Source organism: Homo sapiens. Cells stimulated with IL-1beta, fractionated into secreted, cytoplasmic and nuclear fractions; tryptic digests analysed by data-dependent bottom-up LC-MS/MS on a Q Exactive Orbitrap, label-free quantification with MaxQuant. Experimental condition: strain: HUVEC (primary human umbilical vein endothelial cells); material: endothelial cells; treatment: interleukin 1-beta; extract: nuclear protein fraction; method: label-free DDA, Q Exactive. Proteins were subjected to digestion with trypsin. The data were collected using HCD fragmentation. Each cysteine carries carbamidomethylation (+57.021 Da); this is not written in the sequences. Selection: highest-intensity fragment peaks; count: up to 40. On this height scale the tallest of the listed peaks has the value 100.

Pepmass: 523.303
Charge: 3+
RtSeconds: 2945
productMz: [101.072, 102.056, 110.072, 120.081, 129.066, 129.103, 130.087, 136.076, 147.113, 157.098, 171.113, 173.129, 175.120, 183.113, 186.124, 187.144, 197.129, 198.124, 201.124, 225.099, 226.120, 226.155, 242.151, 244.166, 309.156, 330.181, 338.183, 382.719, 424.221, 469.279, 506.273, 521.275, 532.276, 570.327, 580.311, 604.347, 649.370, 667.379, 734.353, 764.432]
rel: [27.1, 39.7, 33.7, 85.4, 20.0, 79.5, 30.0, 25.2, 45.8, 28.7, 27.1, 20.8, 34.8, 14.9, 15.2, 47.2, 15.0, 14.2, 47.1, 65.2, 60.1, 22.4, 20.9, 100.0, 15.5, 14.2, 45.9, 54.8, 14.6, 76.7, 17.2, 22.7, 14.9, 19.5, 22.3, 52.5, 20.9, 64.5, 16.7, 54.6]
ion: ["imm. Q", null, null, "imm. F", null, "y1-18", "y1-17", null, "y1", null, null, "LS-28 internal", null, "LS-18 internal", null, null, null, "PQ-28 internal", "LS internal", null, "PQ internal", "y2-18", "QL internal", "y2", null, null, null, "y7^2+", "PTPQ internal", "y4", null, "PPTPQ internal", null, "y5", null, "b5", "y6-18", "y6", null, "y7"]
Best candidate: KQLSFISPPTPQPK (99%)
Matched intensity: 66%; From protein: U4/U6 small nuclear ribonucleoprotein Prp3 (PRPF3, O43395); Position in protein: 158-171; Neutral mass: 1566.887 Da; Order not fixed by the main ion series: K1-F5, I6-S7, P11-Q12